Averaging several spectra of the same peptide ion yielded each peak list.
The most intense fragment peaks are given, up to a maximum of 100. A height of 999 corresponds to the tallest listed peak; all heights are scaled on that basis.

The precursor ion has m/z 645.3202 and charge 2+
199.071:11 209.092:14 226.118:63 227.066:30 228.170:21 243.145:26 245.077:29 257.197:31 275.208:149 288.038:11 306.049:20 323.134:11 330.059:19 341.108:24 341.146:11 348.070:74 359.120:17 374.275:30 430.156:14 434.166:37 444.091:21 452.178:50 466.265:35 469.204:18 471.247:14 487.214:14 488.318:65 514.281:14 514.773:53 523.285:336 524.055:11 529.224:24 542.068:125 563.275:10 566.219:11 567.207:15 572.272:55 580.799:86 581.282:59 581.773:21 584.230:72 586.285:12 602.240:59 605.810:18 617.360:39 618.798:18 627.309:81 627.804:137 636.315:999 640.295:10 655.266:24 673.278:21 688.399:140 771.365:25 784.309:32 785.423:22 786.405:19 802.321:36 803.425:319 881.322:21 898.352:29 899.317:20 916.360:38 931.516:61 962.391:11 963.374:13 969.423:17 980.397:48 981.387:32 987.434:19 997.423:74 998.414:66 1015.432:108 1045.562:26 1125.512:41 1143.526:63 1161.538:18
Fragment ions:
precursor-H2O++: 636.315
y(9)++: 523.285
y(7): 803.425
y(2): 275.208
y(6): 688.399
b(9): 1015.432
y(10)++: 580.799
b(9)-H2O: 997.423
b(5)-H2O: 584.230
b(9)-NH3: 998.414
y(4): 488.318
b(10): 1143.526
y(8): 931.516
b(5): 602.240
b(10)++: 572.272
y(9)-NH3++: 514.773
b(10)-H2O: 1125.512
y(5): 617.360
b(8): 916.360
b(7): 802.321
y(8)++: 466.265
b(7)-H2O: 784.309
y(2)-H2O: 257.197
y(3): 374.275
b(2)-H2O: 227.066
b(2): 245.077
b(8)-H2O: 898.352
NK internal: 243.145
y(9): 1045.562
b(6)-H2O: 655.266
b(3)-H2O: 341.108
b(6): 673.278
VK internal: 228.170
a(9): 987.434
y(7)-NH3: 786.405
b(4)-H2O: 469.204
b(3): 359.120
b(4): 487.214
DAEN internal: 430.156
y(9)-H2O++: 514.281
Interpretation: EDNKDAENVKK (confidence 99%)
Mods: none
Theoretical neutral mass: 1288.6259 Da
Share of listed intensity explained: 75%
Backbone bonds with an ion: 10 of 10
Protein: D-methionine-binding lipoprotein MetQ (metQ, P28635)
Protein's organism: Escherichia coli
Order not fixed by the main ion series: none

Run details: The sample was prepared from Escherichia coli. Spectra were acquired by HCD fragmentation.